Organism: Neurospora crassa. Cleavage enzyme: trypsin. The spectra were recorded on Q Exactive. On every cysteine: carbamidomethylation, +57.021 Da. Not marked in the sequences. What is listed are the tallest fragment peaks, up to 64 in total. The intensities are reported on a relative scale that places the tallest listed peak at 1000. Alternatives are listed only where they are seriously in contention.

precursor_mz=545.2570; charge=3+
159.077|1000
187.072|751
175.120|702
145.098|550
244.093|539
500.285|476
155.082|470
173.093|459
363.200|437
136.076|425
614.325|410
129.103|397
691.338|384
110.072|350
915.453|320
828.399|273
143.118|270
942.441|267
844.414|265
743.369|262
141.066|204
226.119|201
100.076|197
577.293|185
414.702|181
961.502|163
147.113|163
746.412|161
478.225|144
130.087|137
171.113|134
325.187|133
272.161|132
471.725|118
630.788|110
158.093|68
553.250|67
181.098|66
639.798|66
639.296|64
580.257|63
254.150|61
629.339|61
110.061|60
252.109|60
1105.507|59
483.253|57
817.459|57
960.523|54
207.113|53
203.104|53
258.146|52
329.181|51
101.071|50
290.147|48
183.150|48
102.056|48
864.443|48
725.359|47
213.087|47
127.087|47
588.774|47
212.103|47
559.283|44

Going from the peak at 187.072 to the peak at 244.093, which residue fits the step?
The residue matching the gap of 57.021 is glycine (G), residue mass 57.021.

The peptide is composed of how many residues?
It has 15 residues.

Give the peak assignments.
y1 175.12
y3 363.20
y4 478.23
y5 577.29
y6 691.34
y7 828.40
y7++ 414.70
y8 942.44
y8++ 471.73
y9 1105.51
y9++ 553.25
y10++ 588.77
y11++ 639.30
b2 187.07
b3 244.09
y1-NH3 158.09
y5-H2O 559.28
y10-NH3++ 580.26
y11-NH3++ 630.79
a2 159.08
int GL-CO 143.12
int TA-CO 145.10
int TA-H2O 155.08
int GL 171.11
int TA 173.09
int NH 252.11
int GLT-H2O 254.15
int GLT 272.16
Imm-H 110.07
Imm-Y 136.08
y11++ iso1 639.80

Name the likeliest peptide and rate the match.
DAGLTAYNHNVDTSR, 99%

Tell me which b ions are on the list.
b2 and b3.

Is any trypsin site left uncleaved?
It has none.